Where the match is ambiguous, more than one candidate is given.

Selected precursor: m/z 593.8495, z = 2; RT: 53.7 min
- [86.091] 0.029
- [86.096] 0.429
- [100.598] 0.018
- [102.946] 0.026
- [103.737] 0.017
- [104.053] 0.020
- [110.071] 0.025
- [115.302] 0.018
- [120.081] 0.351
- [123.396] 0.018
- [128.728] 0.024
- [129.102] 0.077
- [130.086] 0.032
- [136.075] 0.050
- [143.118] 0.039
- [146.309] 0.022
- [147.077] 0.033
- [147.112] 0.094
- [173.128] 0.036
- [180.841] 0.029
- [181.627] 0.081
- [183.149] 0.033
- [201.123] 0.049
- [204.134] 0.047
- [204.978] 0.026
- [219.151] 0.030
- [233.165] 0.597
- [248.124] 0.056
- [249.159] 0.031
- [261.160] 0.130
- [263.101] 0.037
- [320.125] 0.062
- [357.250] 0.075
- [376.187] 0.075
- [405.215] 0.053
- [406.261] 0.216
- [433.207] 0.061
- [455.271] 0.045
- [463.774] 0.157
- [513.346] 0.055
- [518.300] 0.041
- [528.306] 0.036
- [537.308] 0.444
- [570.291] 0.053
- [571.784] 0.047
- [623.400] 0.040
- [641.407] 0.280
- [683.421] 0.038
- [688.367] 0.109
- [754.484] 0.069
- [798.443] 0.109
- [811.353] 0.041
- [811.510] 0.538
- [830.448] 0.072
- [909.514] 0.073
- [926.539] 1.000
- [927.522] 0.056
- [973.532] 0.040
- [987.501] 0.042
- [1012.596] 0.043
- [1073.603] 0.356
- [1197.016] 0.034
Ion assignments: y1 = 147.112, y3 = 357.250, y4 = 513.346, y5 = 641.407, y6 = 754.484, y7 = 811.510, y7^2 = 406.261, y8 = 926.539, y8^2 = 463.774, y9 = 1073.603, y9^2 = 537.308, b2 = 261.160, b3 = 376.187, b4 = 433.207, b7 = 830.448, y1-H2O = 129.102, y1-NH3 = 130.086, y8-NH3 = 909.514, y9-H2O^2 = 528.306, a2 = 233.165, a4 = 405.215, int. FD = 263.101, int. FDG = 320.125, int. GIQR = 455.271, Imm-L/I = 86.096, Imm-F = 120.081
Suggested sequence: IFDGIQRPLK
P(correct): 99%
Molecular formula: C55H91N15O14; Theoretical neutral mass: 1185.6870 Da; Mass error: -2.1 ppm; Share of listed intensity explained: 79%; Bonds covered: 8 of 9; From protein: V-type proton ATPase catalytic subunit A (VHA-A, O23654); Protein's organism: Arabidopsis thaliana; Measured neutral mass: 1185.684 Da; Residues whose order the peaks leave open: P8-L9

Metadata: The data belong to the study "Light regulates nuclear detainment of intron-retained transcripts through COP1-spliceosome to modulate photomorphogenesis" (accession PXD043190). Organism: Arabidopsis thaliana. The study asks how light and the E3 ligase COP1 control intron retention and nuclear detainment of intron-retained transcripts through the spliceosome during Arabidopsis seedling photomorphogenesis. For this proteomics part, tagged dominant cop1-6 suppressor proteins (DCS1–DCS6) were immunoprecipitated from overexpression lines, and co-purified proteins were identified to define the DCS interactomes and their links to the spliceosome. The sample: genotype: DCS2 overexpression (YFP tag); treatment: immunoprecipitation bait DCS2 (YFP tag). Digestion protease: trypsin. For these measurements the instrument was Orbitrap Fusion and fragmentation was done by HCD.